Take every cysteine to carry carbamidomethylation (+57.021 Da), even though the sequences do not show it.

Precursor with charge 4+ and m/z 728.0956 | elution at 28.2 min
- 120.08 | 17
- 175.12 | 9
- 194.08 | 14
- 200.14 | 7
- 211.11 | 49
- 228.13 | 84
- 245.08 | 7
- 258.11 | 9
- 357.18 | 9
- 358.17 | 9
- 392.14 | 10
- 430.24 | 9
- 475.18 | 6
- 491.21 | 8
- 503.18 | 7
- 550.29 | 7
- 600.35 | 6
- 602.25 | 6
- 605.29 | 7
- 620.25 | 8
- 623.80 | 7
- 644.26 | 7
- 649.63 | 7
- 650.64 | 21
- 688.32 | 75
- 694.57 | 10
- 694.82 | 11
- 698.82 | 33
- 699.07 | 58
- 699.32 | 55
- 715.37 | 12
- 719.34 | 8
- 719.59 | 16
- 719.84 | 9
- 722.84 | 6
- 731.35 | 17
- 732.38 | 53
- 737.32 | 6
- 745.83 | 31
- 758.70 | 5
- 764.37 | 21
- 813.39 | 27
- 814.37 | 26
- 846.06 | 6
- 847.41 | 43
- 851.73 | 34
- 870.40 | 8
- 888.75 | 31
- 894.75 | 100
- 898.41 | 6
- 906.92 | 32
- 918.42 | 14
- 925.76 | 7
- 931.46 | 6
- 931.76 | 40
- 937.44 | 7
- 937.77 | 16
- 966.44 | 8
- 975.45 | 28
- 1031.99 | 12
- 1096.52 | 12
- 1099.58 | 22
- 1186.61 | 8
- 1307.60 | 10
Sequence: VQEDFVEIHGKHN(deam)ERQDDHGYISR
Assignment confidence: 98%
Runners-up: none
Theoretical neutral mass: 2908.3488 Da
Explained intensity: 63%
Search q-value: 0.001
Protein: Alpha-crystallin A chain (CRYAA, P02470)
Location: 89-112
Peaks accounted for:
mz,ion
894.75,y22^3+
228.13,b2
688.32,y11^2+
732.38,y6
211.11,b2-17
847.41,y7
851.73,y21^3+
906.92,y15^2+
745.83,y12^2+
975.45,y16^2+
813.39,y20^3+
814.37,y13^2+
764.37,y19^3+
650.64,y16^3+
731.35,y18^3+
120.08,imm F
937.77,y23^3+ M+1
1031.99,b17^2+
1096.52,y18^2+
392.14,int. EDF
357.18,b3
175.12,y1
258.11,int. QE
966.44,y16-18^2+
491.21,int. EDFV
245.08,int. ED
623.80,y10^2+
937.44,y23^3+
200.14,a2
898.41,y15-17^2+
602.25,b5-17
737.32,y12-17^2+

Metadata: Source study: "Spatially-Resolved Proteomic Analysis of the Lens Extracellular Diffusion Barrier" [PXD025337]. Organism of origin: Bos taurus. Sample conditions: material: lens cortex (laser capture microdissected). The proteins were cleaved with trypsin. Instrument: Q Exactive Plus; fragmentation: HCD.